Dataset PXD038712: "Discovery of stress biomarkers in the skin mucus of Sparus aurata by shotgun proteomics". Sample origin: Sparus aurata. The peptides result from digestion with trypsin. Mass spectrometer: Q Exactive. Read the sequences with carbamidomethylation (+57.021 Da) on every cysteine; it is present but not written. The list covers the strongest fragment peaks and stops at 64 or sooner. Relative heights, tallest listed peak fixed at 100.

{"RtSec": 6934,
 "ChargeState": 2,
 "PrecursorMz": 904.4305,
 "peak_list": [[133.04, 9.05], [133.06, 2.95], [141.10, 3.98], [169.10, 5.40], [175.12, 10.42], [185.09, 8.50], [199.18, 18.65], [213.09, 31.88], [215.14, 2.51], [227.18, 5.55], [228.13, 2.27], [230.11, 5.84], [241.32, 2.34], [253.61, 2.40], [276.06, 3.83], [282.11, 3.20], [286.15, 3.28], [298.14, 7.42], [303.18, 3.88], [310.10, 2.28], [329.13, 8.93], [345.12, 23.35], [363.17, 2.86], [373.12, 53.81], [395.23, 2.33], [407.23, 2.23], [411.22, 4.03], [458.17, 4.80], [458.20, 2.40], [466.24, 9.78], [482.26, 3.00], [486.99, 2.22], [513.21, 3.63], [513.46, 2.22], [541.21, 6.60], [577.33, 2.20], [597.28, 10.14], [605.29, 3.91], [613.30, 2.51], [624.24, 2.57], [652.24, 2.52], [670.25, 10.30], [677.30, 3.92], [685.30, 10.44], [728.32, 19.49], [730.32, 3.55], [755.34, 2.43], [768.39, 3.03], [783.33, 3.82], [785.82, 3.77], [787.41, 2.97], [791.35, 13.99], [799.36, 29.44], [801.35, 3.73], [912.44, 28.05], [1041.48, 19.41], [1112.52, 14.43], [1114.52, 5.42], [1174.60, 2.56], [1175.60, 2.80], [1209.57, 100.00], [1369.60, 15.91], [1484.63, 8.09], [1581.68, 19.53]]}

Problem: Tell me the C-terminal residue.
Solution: It is arginine (R).

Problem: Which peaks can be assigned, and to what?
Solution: 175.12 y1 +R, 303.18 y2 +Q, 466.24 y3 +Y, 597.28 y4 +M, 728.32 y5 +M, 799.36 y6 +A, 912.44 y7 +L, 1041.48 y8 +E, 1112.52 y9 +A, 1209.57 y10 +P, 605.29 y10^2, 1369.60 y11 +C, 685.30 y11^2, 1484.63 y12 +D, 1581.68 y13 +P, 791.35 y13^2, 227.18 b2 +LI, 286.15 y2-NH3, 199.18 a2, 141.10 int. PA-CO, 169.10 int. PA, 185.09 int. PD-CO, 213.09 int. PD, 276.06 int. DC, 298.14 int. PAE, 329.13 int. CPA, 373.12 int. PDC, 411.22 int. PAEL, 458.17 int. CPAE, 482.26 int. PAELA, 541.21 int. PDCPA, 613.30 int. PAELAM, 670.25 int. PDCPAE, 133.04 imm. C(cam)

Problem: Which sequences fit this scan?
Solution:
- LIPDCPAELAMMYQR, very strong

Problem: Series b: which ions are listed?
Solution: b2.